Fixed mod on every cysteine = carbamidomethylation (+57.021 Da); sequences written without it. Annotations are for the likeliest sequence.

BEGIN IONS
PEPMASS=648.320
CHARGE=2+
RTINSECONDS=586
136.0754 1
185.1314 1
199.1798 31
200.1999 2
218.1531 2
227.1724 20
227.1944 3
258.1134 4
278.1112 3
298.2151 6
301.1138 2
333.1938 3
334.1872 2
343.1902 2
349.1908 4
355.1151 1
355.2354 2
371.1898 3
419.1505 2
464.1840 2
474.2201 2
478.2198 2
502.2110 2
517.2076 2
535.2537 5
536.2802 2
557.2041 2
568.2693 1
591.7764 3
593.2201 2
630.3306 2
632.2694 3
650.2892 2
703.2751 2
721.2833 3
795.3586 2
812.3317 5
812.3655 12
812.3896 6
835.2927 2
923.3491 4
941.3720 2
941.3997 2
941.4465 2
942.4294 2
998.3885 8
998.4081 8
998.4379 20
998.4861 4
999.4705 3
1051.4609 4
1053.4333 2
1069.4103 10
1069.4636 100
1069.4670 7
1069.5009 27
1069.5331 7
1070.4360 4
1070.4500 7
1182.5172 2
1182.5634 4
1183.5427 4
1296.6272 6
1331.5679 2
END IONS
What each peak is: 136.0754 (Imm-Y), 199.1798 (a2), 218.1531 (y2), 227.1724 (b2), 298.2151 (b3), 301.1138 (internal-NGE), 349.1908 (y3), 355.2354 (b4), 535.2537 (y5), 591.7764 (y11(2+)), 632.2694 (y6-17), 812.3655 (y7), 941.3997 (y8), 998.4379 (y9), 1051.4609 (y10-18), 1069.4636 (y10), 1182.5634 (y11)
Matches:
1. IIAGEYNGEMAK: firm
Modified residues: none
Elemental formula: C56H90N14O19S
Share of listed intensity explained: 55%
Backbone bonds with an ion: 8 of 11
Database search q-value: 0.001
Order taken from the database: Y6-N7, G8-E9, A11-K12

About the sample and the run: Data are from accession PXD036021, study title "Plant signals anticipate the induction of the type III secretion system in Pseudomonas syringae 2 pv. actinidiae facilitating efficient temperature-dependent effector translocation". Material from Pseudomonas syringae was analysed. Enzyme used for proteolysis: trypsin. The instrument used was TripleTOF 5600.